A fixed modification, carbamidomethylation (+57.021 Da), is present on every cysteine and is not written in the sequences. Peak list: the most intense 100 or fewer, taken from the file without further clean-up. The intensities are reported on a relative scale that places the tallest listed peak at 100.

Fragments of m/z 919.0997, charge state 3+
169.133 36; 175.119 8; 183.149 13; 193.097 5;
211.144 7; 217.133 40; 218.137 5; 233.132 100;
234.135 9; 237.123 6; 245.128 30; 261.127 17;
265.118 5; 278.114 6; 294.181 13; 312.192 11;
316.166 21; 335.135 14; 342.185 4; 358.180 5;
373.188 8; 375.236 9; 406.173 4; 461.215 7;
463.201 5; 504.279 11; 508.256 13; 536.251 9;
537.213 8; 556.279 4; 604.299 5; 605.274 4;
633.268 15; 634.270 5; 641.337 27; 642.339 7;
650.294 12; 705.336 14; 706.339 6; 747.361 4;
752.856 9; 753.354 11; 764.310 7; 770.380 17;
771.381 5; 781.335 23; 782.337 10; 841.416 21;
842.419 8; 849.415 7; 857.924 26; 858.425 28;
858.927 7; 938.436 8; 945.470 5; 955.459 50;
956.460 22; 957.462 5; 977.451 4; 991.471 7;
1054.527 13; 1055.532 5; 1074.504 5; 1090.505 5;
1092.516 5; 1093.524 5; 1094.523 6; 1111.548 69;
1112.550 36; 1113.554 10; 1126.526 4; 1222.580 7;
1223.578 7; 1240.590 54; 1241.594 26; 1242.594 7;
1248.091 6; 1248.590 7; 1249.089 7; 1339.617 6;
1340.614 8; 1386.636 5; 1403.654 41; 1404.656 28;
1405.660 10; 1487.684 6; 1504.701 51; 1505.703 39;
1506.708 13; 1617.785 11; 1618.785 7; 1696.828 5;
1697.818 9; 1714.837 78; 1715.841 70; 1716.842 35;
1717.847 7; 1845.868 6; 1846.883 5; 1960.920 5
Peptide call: M(ox)LPFAGYNMPITYEGVNAEHETVR - 0.99
Chemical formula: C122H183N31O38S2
Error: -0.3 ppm
Share of listed intensity explained: 87%
Backbone bonds with an ion: 18 of 23
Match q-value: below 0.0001
Species: Flavobacterium johnsoniae
Order not fixed by the main ion series: M1-L2, F4-A5, G6-N8, T22-V23
Peak assignments: y1 at 175.119 | y3 at 375.236 | y4 at 504.279 | y5 at 641.337 | y6 at 770.380 | y7 at 841.416 | y8 at 955.459 | y9 at 1054.527 | y10 at 1111.548 | y10^2 at 556.279 | y11 at 1240.590 | y12 at 1403.654 | y13 at 1504.701 | y13^2 at 752.856 | y14 at 1617.785 | y15 at 1714.837 | y15^2 at 857.924 | y16 at 1845.868 | y19^2 at 1090.505 | y22^2 at 1248.091 | b2 at 261.127 | b3 at 358.180 | y6-NH3 at 753.354 | y8-NH3 at 938.436 | y10-NH3 at 1094.523 | y11-H2O at 1222.580 | y12-NH3 at 1386.636 | y13-NH3 at 1487.684 | y15-H2O at 1696.828 | y15-NH3 at 1697.818 | y15-NH3^2 at 849.415 | b3-CH4SO at 294.181 | b9-CH4SO at 977.451 | b10-CH4SO at 1074.504 | a2 at 233.132 | LP-CO internal at 183.149 | LP internal at 211.144 | PF-CO internal at 217.133 | TY-CO internal at 237.123 | PF internal at 245.128 | TY internal at 265.118 | YN internal at 278.114 | PIT internal at 312.192 | PFA internal at 316.166 | GYN internal at 335.135 | MPI internal at 342.185 | PFAG internal at 373.188 | AGYN internal at 406.173 | PFAGY internal at 536.251 | PITYE internal at 604.299 | PFAGYN internal at 650.294 | PF-CO internal+i at 218.137 | a2+i at 234.135 | y5+i at 642.339 | y6+i at 771.381 | y7+i at 842.419 | y15^2+i at 858.425 | y15^2+2i at 858.927 | y8+i at 956.460 | y8+2i at 957.462 | y9+i at 1055.532 | y10+i at 1112.550 | y10+2i at 1113.554 | y11-H2O+i at 1223.578 | y11+i at 1241.594 | y11+2i at 1242.594 | y22^2+i at 1248.590 | y22^2+2i at 1249.089 | y12+i at 1404.656 | y12+2i at 1405.660 | y13+i at 1505.703 | y13+2i at 1506.708 | y14+i at 1618.785 | y15+i at 1715.841 | y15+2i at 1716.842 | y15+3i at 1717.847 | y16+i at 1846.883

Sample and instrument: The sample originates from Flavobacterium johnsoniae UW101. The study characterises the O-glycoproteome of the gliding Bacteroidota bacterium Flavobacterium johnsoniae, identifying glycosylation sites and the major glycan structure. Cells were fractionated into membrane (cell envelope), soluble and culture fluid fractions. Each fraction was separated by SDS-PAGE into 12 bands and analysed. Sample details: strain: UW101; extract: SDS-PAGE gel bands, trypsin digest. The peptides result from digestion with trypsin. Instrument used: Orbitrap Fusion Lumos.